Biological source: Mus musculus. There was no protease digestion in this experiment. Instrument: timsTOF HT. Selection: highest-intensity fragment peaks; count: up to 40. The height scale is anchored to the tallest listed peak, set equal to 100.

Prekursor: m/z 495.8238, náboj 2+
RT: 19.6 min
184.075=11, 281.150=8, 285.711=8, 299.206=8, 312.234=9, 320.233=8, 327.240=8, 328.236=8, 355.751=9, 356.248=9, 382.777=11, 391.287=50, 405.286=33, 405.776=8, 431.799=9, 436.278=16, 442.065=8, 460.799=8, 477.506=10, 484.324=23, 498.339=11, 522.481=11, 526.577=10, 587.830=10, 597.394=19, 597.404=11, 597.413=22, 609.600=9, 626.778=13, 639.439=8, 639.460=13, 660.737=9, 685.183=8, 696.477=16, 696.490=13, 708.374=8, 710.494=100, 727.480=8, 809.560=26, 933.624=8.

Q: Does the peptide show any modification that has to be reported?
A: No, none.

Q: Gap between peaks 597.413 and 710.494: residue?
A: gap=113.081; residue=leucine or isoleucine (L/I); residue mass=113.084

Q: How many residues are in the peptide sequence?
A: The peptide is 9 residues long.

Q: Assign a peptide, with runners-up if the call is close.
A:
1. AGKKVLIVY (95%)

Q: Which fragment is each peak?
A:
281.15	y2+
431.80	y7++
484.32	b5+
597.41	b6+
299.21	b6++
710.49	b7+
355.75	b7++
809.56	b8+
405.29	b8++

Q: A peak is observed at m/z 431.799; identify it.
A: What appears at m/z 431.799 is y7++, namely the last 7 residues (KKVLIVY), charge 2+.

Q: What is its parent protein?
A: Ribosyldihydronicotinamide dehydrogenase [quinone] (Nqo2, Q9JI75), residues 2 to 10.

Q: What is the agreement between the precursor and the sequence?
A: Calculation gives m/z 495.8210, hence an error of +5.7 ppm.

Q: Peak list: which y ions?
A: y2 and y7.